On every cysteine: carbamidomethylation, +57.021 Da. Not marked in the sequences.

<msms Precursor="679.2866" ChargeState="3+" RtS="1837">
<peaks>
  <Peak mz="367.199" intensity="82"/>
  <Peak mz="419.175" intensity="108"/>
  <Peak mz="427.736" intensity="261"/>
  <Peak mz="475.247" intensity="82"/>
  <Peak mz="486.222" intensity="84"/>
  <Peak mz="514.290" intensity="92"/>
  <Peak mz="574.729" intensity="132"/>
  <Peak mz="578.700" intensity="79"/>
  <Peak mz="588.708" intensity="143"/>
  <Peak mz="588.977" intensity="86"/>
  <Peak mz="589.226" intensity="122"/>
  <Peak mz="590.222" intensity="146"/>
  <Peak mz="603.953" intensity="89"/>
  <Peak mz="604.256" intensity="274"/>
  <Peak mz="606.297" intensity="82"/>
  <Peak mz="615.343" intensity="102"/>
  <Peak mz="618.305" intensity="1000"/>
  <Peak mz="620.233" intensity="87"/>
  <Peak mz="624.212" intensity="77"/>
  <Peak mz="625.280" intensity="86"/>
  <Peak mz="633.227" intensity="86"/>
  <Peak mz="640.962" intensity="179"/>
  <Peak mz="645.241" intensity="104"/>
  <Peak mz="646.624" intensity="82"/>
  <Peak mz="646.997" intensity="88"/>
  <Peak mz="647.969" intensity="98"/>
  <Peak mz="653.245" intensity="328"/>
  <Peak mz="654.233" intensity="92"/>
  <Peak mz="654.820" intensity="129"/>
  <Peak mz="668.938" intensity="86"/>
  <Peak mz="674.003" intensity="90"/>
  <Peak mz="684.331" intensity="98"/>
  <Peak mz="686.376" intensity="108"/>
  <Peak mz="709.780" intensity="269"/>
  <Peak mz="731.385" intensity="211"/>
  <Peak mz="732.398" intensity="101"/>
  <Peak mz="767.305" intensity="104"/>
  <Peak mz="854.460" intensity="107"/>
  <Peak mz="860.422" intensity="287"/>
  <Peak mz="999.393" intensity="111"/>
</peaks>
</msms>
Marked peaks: 618.305 (y6) | 653.245 (b10^2) | 860.422 (y8) | 604.256 (b10-98^2) | 709.780 (b11^2) | 731.385 (y7) | 588.708 (b9^2) | 767.305 (b6) | 646.624 (prec-98^3)
Rank 1: SFHHEES(ph)LEELPETSGK
Confidence: likely, 80%
Alternatives: S(ph)FHHEESLEELPETSGK - long shot, 10%
The fragments leave the site open.
Protein: Bone morphogenetic protein 2 (BMP2, P12643); Residues: 111-127

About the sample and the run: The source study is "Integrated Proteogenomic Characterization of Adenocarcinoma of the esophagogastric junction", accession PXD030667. Origin (species): Homo sapiens. Enzymatic digestion was performed using trypsin. Note that the instrument was autoflex.